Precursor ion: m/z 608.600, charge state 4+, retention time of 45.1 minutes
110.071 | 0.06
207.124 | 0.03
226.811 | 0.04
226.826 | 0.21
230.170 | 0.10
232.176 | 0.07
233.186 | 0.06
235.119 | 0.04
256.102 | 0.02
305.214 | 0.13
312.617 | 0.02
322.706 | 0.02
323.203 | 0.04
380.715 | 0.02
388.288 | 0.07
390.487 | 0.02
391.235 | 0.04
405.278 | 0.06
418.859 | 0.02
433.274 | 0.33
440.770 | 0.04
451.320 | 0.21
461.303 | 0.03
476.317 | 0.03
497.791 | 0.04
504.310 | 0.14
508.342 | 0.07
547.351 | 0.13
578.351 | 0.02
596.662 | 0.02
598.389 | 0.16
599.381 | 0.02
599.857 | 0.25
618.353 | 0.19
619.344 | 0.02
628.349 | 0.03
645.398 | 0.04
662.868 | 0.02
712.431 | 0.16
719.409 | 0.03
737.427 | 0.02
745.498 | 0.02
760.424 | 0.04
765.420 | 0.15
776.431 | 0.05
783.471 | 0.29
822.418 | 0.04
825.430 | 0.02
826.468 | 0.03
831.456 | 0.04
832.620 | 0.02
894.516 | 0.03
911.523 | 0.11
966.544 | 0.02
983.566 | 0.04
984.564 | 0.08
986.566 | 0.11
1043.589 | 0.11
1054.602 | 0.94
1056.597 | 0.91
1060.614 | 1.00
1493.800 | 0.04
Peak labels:
m/z 451.32: y1+ +K[TMTpro]
m/z 508.34: y2+ +G
m/z 645.40: y3+ +H
m/z 323.20: y3++
m/z 760.42: y4+ +D
m/z 380.72: y4++
m/z 662.87: y10++
m/z 719.41: y11++ +I
m/z 776.43: y12++ +N
m/z 596.66: y14+++ +HV
m/z 547.35: b2+ +NK[TMTpro]
m/z 322.71: b3++ +P
m/z 391.24: b4++ +H
m/z 440.77: b5++ +V
m/z 497.79: b6++ +N
m/z 110.07: imm H
m/z 305.21: intact tag
ID: NK[TMTpro]PHVNIGTIGHVDHGK[TMTpro] (prob. 90%)
PTMs: a TMTpro tag on K2 and a TMTpro tag on K17
Elemental formula: C95[13C]14H177N29[15N]4O29
Cleavages seen: 10 of 16
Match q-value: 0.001
Organism: Bdellovibrio bacteriovorus
Measured neutral mass: 2430.371 Da

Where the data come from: The proteins underwent trypsin digestion. Spectra from Orbitrap Fusion Lumos.